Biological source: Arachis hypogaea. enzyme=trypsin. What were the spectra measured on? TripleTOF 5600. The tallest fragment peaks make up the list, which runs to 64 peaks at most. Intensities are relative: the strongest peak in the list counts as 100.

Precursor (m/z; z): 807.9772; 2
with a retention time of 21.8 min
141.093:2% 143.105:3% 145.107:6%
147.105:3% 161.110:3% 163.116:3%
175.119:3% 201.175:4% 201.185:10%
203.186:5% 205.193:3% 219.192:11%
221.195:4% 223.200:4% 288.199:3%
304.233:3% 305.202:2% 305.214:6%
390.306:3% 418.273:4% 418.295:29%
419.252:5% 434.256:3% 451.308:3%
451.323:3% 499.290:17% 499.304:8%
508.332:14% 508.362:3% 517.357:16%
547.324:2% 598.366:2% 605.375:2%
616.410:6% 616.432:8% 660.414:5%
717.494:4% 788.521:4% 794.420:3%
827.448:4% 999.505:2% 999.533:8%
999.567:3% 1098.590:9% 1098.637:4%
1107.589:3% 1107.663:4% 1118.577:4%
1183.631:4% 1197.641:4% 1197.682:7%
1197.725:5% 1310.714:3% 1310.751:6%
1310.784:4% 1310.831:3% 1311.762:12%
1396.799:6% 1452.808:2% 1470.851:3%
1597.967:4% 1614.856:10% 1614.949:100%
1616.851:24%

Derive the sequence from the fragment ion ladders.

For precursor m/z 807.9772 and charge 2+: neutral mass 1613.940 Da.

From a start of water plus a proton (19.018), the y ions read from the C-terminal end:
y1 451.323: +432.305 = K(+304.21)
y2 508.332: +57.009 = G
y(n) 827.448: +319.116 = residues left unassigned
y(n) 999.533: +172.085 = tentatively A + T, order unknown
y(n) 1098.590: +99.057 = V
The gap from the last y ion to the whole peptide (MH+) is 516.36, which corresponds to tentatively L/I + V, after taking off the terminal +304.21, order unknown

From the N-terminus, the b series, with one proton (1.007) as its origin:
b1 418.295: +417.288 = L/I with the terminal +304.21
b2 517.357: +99.062 = V
b3 616.432: +99.075 = V
b4 717.494: +101.062 = T
b5 788.521: +71.027 = A

Partial sequence: [+304.2054]-LVVTA[319.116]GK[+304.2054]. L is written for L/I.

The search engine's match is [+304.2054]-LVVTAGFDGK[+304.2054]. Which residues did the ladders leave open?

319.116: GFD, 319.117 by calculation
Peptide mass: 1613.960 Da (calculated).

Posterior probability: 0.99
Fragment annotation: 390.306: a1 | 418.295: b1 | 451.323: y1 | 508.332: y2 | 517.357: b2 | 616.432: b3 | 717.494: b4 | 788.521: b5 | 827.448: y5 | 999.533: y7 | 1098.590: y8 | 1197.682: y9 | 1614.949: precursor